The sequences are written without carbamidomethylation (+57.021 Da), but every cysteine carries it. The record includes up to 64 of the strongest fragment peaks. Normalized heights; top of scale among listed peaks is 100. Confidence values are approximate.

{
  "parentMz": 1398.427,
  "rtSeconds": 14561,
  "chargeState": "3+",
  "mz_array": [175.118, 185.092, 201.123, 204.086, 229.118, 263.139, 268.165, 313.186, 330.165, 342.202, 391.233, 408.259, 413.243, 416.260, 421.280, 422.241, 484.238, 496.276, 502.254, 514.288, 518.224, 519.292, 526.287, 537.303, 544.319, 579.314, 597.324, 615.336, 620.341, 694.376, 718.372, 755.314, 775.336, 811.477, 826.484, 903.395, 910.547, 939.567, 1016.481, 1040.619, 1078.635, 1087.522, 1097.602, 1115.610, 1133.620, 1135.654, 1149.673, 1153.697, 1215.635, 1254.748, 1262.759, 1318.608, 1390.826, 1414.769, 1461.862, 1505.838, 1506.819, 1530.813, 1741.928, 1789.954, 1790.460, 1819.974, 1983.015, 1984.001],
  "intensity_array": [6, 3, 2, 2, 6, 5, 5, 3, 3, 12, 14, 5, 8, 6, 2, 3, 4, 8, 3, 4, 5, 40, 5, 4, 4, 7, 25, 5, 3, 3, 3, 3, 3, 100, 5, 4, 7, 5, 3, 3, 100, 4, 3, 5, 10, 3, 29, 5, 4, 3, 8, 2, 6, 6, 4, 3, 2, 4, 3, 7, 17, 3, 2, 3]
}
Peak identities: y1+ 175.118, a2+ 201.123, b2+ 229.118, internal PAV 268.165, internal AQL 313.186, b3+ 342.202, internal PPPV 391.233, b4+ 413.243, y4+ 416.260, internal PPIL 421.280, internal PPVQ 422.241, b5-H2O+ 496.276, b5+ 514.288, internal PTFGD 518.224, internal PPPVQ 519.292, y5+ 544.319, b6-H2O+ 597.324, b6+ 615.336, b7-H2O+ 694.376, y8+ 811.477, y9+ 910.547, y11+ 1078.635, b11-H2O+ 1115.610, b11+ 1133.620, y12+ 1149.673, y13+ 1262.759, y14+ 1390.826, y15+ 1461.862, y29++ 1530.813, y34++ 1789.954, y34++ isotope 1790.460, y18+ 1819.974
Best match: DILATTPPPVQPPILTITCPTFGDWAQLAPAVPGLQGALR - highly likely, 90%
Mods: only the fixed ones
Formula: C193H306N48O54S
Monoisotopic mass: 4192.2395 Da
Intensity explained: 80%
Bond coverage: 17 of 39
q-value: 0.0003
Protein match: Microtubule-associated protein 1S (MAP1S, Q66K74)
Species: Homo sapiens
Measured neutral mass: 4192.259 Da

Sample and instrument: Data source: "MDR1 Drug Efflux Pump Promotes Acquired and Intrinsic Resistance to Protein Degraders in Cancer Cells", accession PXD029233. The sample is from Homo sapiens. The sample: strain: SUM159; material: cancer cells; resistance: MZ1-resistant; extract: total proteome. Proteins were cut into peptides with trypsin. The method of fragmentation was HCD.